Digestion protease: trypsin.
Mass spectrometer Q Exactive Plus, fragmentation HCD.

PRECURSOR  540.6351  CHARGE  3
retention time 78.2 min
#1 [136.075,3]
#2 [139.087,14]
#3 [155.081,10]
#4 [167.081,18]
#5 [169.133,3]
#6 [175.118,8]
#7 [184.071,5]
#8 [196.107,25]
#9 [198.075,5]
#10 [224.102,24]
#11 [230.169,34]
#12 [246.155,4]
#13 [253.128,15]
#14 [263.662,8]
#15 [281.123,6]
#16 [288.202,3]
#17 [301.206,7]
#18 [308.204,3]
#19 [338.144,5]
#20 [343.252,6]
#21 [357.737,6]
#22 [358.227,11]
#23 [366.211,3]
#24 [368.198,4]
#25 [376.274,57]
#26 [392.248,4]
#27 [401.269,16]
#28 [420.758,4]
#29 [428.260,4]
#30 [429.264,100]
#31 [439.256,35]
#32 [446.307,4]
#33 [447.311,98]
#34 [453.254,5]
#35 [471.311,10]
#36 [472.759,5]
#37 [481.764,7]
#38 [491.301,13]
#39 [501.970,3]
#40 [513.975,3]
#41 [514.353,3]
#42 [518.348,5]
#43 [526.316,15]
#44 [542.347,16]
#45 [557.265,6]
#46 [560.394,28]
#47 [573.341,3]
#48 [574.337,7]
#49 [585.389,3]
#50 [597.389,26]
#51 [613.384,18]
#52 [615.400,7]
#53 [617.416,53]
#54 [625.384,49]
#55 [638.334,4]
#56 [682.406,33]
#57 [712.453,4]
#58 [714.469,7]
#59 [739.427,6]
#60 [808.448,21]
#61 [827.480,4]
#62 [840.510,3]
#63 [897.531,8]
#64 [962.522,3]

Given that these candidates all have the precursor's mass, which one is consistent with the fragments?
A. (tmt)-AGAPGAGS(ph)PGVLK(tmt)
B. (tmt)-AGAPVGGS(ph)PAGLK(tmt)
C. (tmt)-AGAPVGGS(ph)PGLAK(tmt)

C - (tmt)-AGAPVGGS(ph)PGLAK(tmt). Counting the matched b and y ions gives 5 for A, 11 for B and 13 for C.

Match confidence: 99%
Peaks accounted for: 155.081 -> PG internal | 230.169 -> whole tag | 301.206 -> b(1) | 357.737 -> y(5)^2 | 358.227 -> b(2) | 376.274 -> y(1) | 392.248 -> y(6)-H3PO4^2 | 401.269 -> a(3) | 420.758 -> y(7)-H3PO4^2 | 429.264 -> b(3) | 447.311 -> y(2) | 526.316 -> b(4) | 560.394 -> y(3) | 597.389 -> a(5) | 617.416 -> y(4) | 625.384 -> b(5) | 682.406 -> b(6) | 714.469 -> y(5) | 739.427 -> b(7) | 808.448 -> b(8)-H3PO4 | 840.510 -> y(7)-H3PO4 | 897.531 -> y(8)-H3PO4 | 962.522 -> b(10)-H3PO4